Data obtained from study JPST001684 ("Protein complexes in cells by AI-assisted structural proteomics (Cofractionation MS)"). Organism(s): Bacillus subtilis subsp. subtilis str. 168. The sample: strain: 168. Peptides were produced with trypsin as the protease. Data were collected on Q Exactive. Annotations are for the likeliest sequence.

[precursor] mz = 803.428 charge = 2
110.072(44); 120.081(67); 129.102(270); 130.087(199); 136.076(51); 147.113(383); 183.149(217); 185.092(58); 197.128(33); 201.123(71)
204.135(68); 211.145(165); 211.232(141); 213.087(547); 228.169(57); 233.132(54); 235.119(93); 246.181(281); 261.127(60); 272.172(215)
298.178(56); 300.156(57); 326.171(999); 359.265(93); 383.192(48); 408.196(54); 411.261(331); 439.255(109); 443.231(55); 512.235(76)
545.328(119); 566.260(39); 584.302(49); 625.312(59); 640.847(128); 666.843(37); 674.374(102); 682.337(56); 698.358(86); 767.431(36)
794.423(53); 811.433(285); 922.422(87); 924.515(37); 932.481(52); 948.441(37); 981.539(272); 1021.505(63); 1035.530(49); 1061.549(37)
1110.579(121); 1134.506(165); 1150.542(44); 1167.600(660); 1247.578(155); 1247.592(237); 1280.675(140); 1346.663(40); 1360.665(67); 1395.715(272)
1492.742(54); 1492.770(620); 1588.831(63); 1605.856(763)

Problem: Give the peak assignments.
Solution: 147.113 [y1 +K], 246.181 [y2 +V], 359.265 [y3 +I], 545.328 [y5 +GE], 674.374 [y6 +E], 811.433 [y7 +H], 924.515 [y8 +I], 981.539 [y9 +G], 1110.579 [y10 +E], 1167.600 [y11 +G], 584.302 [y11^2], 1280.675 [y12 +I], 640.847 [y12^2], 1395.715 [y13 +D], 698.358 [y13^2], 1492.770 [y14 +P], 211.145 [b2 +LP], 326.171 [b3 +D], 439.255 [b4 +I], 625.312 [b6 +GE], 682.337 [b7 +G], 932.481 [b9 +IH], 1247.592 [b12 +EGE], 1360.665 [b13 +I], 129.102 [y1-H2O], 130.087 [y1-NH3], 228.169 [y2-H2O], 183.149 [a2], 298.178 [a3], 411.261 [a4], 794.423 [p-H2O^2], 1605.856 [p], 185.092 [internal-PD-CO], 213.087 [internal-PD], 300.156 [internal-IGE], 383.192 [internal-PDIG], 512.235 [internal-PDIGE], 110.072 [immonium H]

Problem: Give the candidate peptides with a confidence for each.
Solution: LPDIGEGIHEGEIVK
Est. probability: 99%
Competing matches: none in contention